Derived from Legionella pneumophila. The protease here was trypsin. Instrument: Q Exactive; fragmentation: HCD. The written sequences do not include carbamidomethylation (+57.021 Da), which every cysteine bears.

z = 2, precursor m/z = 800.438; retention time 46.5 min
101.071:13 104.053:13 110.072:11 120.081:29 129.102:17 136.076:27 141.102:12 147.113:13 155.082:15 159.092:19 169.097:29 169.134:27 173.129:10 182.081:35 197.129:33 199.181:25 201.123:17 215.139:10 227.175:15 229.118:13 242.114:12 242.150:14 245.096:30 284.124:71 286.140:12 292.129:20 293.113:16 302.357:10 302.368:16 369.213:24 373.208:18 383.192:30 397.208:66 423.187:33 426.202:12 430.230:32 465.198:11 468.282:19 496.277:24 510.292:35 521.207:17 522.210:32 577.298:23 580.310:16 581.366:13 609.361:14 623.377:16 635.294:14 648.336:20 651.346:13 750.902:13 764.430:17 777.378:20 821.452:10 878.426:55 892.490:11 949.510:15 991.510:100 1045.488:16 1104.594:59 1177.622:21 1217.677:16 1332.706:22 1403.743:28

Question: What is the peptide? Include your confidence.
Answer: VPADLILTEAFGPEK
Match confidence: near certain

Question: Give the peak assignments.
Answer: 120.081 Imm-F; 129.102 y(1)-H2O; 147.113 y(1); 169.134 a(2); 197.129 b(2); 284.124 int. PAD; 373.208 y(3); 383.192 b(4); 397.208 int. PADL; 430.230 y(4); 468.282 a(5); 496.277 b(5); 510.292 int. PADLI; 577.298 y(5); 581.366 a(6); 609.361 b(6); 623.377 int. PADLIL; 648.336 y(6); 750.902 y(14)++; 777.378 y(7); 878.426 y(8); 991.510 y(9); 1104.594 y(10); 1217.677 y(11); 1332.706 y(12); 1403.743 y(13)

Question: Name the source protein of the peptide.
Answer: 2Fe-2S iron-sulfur cluster binding domain-containing protein (JBK99_16090, A0AAN5Q3G8), residues 541 to 555 (not unique: other genes encoding it, 4).

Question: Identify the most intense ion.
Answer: At m/z 991.510 the ion is y(9), which denotes the last 9 residues (LTEAFGPEK), charge 1+.

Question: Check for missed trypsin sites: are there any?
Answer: No missed cleavages.

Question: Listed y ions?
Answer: y1, y3, y4, y5, y6, y7, y8, y9, y10, y11, y12, y13 and y14.